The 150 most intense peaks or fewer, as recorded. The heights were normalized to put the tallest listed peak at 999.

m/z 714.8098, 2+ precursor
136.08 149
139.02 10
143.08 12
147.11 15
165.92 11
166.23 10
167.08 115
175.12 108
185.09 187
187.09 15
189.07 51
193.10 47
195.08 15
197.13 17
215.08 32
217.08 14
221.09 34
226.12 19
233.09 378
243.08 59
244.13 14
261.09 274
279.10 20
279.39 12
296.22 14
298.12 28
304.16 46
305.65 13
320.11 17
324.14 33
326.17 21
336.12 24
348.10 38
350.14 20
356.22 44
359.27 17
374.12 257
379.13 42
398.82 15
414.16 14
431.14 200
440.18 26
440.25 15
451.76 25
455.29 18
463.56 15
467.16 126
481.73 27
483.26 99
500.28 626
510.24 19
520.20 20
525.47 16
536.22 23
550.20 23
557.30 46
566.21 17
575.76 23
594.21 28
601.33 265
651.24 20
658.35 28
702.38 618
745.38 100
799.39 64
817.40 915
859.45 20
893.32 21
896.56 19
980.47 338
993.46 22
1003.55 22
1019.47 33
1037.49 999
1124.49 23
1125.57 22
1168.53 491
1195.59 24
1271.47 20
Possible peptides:
#1 EMMGYDTTPVER (very strong)
Molecular formula: C59H93N15O22S2
Monoisotopic mass: 1427.6061 Da
Error: -0.7 ppm
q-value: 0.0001
Neutral mass: 1427.605 Da
Matched peaks: 136.08 is immonium Y; 175.12 is y1; 189.07 is int MG; 193.10 is int GY-28; 197.13 is int PV; 217.08 is int DT; 221.09 is int GY; 233.09 is a2; 243.08 is b2-18; 261.09 is b2; 279.10 is int YD; 304.16 is y2; 320.11 is int MMG; 326.17 is int PVE; 336.12 is int GYD; 374.12 is b3-18; 431.14 is b4-18; 467.16 is int MGYD; 481.73 is y8-18^2; 483.26 is y4-17; 500.28 is y4; 510.24 is y9-18^2; 575.76 is y10-18^2; 594.21 is b5-18; 601.33 is y5; 702.38 is y6; 799.39 is y7-18; 817.40 is y7; 980.47 is y8; 1019.47 is y9-18; 1037.49 is y9; 1168.53 is y10

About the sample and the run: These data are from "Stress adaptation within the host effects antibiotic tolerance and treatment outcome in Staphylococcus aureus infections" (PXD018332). The analysed material came from Staphylococcus aureus. The peptides result from digestion with trypsin. Acquisition was done on Q Exactive.